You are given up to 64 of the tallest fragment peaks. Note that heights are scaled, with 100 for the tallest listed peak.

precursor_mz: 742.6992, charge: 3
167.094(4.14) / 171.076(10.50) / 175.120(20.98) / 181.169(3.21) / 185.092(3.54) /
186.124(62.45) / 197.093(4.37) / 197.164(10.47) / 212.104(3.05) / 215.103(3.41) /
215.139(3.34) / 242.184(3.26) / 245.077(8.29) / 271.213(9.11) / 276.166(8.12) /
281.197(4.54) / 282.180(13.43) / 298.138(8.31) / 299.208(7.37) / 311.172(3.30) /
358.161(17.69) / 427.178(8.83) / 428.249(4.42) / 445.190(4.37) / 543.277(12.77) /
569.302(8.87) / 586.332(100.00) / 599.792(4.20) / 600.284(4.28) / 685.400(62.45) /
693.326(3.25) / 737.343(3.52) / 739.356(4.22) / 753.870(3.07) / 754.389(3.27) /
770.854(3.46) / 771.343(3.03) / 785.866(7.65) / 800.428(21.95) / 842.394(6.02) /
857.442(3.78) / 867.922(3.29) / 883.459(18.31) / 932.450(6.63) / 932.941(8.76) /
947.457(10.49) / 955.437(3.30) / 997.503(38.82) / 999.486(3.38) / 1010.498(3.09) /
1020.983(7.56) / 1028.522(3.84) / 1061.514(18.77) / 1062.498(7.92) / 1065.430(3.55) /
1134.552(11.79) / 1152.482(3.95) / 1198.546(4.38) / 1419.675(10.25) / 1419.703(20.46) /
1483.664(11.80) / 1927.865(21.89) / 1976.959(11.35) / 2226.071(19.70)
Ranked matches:
#1 [Carbamidomethyl]-KLEDLSPSTHNM[Oxidation]DVPNVTR, 70%
#2 K[Carbamidomethyl]LEDLSPSTHNM[Oxidation]DVPNVTR, 15%
The peaks do not settle the modification site.
Protein: Eukaryotic translation initiation factor 5A (BJF96_g2494, A0A2J8CAU8) | Location: 72-90
Ions assigned (best match): 175.120 [y1], 185.092 [int SP], 186.124 [b1], 212.104 [int PN], 215.103 [int DV], 245.077 [int ED], 271.213 [a2], 276.166 [y2], 281.197 [b2-18], 282.180 [b2-17], 299.208 [b2], 311.172 [int VPN], 358.161 [int LED], 428.249 [b3], 445.190 [int EDLS], 543.277 [b4], 569.302 [y5-17], 586.332 [y5], 599.792 [y10^2+], 600.284 [y16^3+], 685.400 [y6], 753.870 [y14-64^2+], 771.343 [b13^2+], 785.866 [y14^2+], 800.428 [y7], 842.394 [y15^2+], 883.459 [y8-64], 947.457 [y8], 955.437 [y17-18^2+], 997.503 [y9-64], 1010.498 [b9-18], 1020.983 [y18^2+], 1028.522 [b9], 1061.514 [y9], 1198.546 [y10], 1419.703 [y13-64], 1927.865 [y17], 1976.959 [y18-64], 2226.071 [prec]

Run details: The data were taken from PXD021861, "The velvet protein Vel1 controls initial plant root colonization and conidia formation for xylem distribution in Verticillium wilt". The sample was sourced from Verticillium dahliae JR2. Experimental condition: strain: JR2; material: mycelium; medium: potato dextrose medium; time: 72 h growth; extract: GFP-Trap affinity pull-down. The peptides result from digestion with trypsin. The measurements were made on Q Exactive HF. Multiply charged fragments may be listed at their singly charged m/z, since the data were charge-deconvoluted.